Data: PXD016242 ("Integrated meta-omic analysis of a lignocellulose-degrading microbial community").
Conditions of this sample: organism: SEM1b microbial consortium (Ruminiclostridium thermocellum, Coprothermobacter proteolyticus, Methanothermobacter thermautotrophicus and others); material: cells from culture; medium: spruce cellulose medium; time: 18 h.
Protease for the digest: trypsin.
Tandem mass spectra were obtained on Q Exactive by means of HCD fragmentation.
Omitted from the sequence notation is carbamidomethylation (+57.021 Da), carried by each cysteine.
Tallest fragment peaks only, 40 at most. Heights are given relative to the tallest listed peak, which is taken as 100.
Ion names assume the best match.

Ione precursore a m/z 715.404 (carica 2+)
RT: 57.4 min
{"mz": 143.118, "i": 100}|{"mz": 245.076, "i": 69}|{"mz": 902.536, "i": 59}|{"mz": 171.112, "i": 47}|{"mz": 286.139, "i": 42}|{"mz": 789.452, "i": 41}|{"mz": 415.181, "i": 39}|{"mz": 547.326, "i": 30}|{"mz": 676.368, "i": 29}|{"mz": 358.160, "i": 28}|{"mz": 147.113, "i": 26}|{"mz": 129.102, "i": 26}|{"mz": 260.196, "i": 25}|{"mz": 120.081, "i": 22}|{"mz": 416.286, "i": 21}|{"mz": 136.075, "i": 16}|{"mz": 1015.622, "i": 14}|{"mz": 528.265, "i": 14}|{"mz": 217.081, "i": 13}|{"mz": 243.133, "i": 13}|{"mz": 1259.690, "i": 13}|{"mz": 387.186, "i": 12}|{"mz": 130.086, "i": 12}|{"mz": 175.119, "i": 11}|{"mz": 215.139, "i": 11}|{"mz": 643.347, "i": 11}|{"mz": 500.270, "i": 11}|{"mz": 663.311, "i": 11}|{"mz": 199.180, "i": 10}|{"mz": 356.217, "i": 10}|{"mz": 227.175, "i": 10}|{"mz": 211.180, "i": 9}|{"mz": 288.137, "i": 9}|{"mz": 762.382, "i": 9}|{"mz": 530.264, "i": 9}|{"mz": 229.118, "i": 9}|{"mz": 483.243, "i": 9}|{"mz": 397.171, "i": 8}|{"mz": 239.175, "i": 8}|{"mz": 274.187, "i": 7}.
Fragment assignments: 143.118 (a2), 245.076 (internal DE), 902.536 (y8), 171.112 (b2), 286.139 (b3), 789.452 (y7), 415.181 (b4), 547.326 (y5), 676.368 (y6), 358.160 (internal IDE), 147.113 (y1), 129.102 (y1-H2O), 260.196 (y2), 416.286 (y4), 1015.622 (y9), 528.265 (b5), 217.081 (internal DE-CO), 243.133 (internal EI), 1259.690 (y11), 387.186 (a4), 130.086 (y1-NH3), 215.139 (internal EI-CO), 500.270 (a5), 199.180 (internal IL-CO), 356.217 (internal EIL), 227.175 (internal IL), 288.137 (internal MGV), 229.118 (internal ID), 397.171 (b4-H2O)
ID: GIDEILLEMGVLK (prob. 0.99)
Calculated monoisotopic mass: 1428.7898 Da
Intensity explained: 86%
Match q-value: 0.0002
Neutral mass: 1428.793 Da